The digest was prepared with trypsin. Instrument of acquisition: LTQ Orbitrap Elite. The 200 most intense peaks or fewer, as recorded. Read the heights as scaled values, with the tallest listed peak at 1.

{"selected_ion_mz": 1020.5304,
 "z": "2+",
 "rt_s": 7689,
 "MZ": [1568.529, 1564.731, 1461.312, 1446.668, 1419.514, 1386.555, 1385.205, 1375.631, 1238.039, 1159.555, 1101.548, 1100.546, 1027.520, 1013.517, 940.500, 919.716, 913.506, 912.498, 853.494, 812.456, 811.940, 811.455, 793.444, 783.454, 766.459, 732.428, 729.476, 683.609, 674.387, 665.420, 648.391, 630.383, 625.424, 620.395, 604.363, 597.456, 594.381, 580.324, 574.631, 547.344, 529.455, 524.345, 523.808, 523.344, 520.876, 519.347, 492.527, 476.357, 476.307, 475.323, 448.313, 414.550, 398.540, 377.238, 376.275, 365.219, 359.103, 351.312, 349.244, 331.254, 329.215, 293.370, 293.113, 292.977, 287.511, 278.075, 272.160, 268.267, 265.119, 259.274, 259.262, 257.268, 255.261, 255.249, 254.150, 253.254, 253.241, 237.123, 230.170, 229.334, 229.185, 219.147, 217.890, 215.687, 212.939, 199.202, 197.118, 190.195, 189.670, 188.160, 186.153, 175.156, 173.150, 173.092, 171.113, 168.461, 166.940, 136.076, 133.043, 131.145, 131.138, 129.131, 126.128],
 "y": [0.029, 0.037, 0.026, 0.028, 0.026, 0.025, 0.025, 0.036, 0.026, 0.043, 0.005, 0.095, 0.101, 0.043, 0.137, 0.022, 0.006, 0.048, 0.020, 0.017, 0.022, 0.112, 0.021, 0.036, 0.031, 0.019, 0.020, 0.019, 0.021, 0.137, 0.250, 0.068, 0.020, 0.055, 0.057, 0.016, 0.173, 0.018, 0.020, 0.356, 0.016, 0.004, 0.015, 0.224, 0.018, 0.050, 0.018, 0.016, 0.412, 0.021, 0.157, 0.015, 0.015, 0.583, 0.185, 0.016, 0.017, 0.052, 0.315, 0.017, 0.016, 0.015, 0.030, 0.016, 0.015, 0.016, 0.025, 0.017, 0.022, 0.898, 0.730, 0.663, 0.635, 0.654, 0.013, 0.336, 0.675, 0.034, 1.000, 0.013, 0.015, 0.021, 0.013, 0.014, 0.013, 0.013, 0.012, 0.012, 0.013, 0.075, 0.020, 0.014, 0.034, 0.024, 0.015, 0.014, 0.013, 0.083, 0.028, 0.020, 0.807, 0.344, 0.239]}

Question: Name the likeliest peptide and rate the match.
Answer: (tmt)-FVATYESC(cam)STAAFK(tmt), probability 0.99

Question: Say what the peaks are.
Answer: 126.13 tag reporter, 129.13 tag reporter, 131.14 tag reporter, 131.15 tag reporter, 133.04 immonium C(cam), 136.08 immonium Y, 230.17 whole tag, 254.15 internal-VAT-H2O, 272.16 internal-VAT, 349.24 a1+, 376.28 y1+, 377.24 b1+, 448.31 a2+, 476.31 b2+, 519.35 a3+, 523.34 y2+, 524.35 y2+ M+1, 547.34 b3+, 594.38 y3+, 620.40 a4+, 630.38 b4-H2O+, 648.39 b4+, 665.42 y4+, 766.46 y5+, 783.45 a5+, 793.44 b5-H2O+, 811.46 b5+, 812.46 b5+ M+1, 853.49 y6+, 912.50 a6+, 913.51 a6+ M+1, 940.50 b6+, 1013.52 y7+, 1027.52 b7+, 1100.55 y8+, 1101.55 y8+ M+1, 1375.63 b10+, 1446.67 b11+, 1564.73 y12+

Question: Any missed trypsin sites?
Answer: Missed sites: 0.